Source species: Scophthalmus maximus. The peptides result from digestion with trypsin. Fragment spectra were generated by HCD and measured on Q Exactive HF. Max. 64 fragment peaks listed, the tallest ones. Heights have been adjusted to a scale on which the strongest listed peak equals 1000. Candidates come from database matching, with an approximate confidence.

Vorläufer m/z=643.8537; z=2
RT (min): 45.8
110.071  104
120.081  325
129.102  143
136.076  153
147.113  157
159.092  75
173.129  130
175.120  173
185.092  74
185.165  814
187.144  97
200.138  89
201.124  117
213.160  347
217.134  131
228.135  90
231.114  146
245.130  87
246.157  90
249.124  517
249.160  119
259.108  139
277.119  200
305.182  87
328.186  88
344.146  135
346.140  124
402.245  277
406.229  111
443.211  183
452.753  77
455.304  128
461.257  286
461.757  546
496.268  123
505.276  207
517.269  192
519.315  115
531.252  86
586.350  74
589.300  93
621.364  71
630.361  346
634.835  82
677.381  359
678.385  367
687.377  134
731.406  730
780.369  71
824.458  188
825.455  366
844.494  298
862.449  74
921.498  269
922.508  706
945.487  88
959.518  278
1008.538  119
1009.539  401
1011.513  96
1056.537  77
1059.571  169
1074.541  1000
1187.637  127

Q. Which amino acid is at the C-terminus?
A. Residue: arginine (R).

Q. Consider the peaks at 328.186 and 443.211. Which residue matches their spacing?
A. That is a gap of 115.025, so it matches aspartate (D) (residue mass 115.027).

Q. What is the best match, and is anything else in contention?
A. VLDDLTLDGVAR (99%)

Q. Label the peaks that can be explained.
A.
mz,ion
175.120,y1
185.165,a2
213.160,b2
228.135,GVA internal
246.157,y2
328.186,b3
344.146,LDD internal
402.245,y4
443.211,b4
517.269,y5
630.361,y6
634.835,p-H2O 2+
731.406,y7
844.494,y8
959.518,y9
1056.537,y10-H2O
1074.541,y10
1187.637,y11

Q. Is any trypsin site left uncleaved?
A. None present.